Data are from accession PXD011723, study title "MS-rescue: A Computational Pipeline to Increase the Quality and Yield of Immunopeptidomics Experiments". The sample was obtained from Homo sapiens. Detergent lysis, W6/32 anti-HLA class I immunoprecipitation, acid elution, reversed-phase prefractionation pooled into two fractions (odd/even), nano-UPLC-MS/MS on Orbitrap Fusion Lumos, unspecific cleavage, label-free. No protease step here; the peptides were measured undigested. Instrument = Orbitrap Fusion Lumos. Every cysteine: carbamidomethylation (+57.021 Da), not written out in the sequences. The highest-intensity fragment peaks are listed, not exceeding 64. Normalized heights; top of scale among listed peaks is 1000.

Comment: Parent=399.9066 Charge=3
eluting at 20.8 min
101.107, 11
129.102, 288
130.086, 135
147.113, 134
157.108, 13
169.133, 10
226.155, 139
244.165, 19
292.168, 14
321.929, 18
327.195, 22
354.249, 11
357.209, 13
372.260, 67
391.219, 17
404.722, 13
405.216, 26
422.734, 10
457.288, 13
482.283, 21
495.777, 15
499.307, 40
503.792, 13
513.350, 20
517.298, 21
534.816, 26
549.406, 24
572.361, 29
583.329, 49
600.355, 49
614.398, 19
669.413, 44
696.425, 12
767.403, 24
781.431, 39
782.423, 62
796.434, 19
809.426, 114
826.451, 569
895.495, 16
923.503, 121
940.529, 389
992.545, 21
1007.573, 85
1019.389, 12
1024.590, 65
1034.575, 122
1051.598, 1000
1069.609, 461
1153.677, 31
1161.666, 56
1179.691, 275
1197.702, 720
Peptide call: RVSRTPEPKK
Probability correct: 99%
Lower-ranked matches: n/a
Molecular formula: C51H92N18O15
Monoisotopic mass: 1196.6990 Da
From protein: Serine/arginine repetitive matrix protein 1 (SRRM1, Q8IYB3)
Stretches of unproven order: R1-R4, P6-E7
Fragment ions:
imm(K): 101.107
y1-H2O: 129.102
y1-NH3: 130.086
y1: 147.113
int(PK): 226.155
b5-NH3²⁺: 292.168
y3-H2O: 354.249
y3: 372.260
b7-H2O²⁺: 404.722
b7-NH3²⁺: 405.216
b4-NH3: 482.283
b4: 499.307
b9-H2O²⁺: 517.298
a5: 572.361
b5-NH3: 583.329
b5: 600.355
b7-NH3: 809.426
b7: 826.451
b8: 923.503
b9-NH3: 1034.575
b9: 1051.598
precursor: 1197.702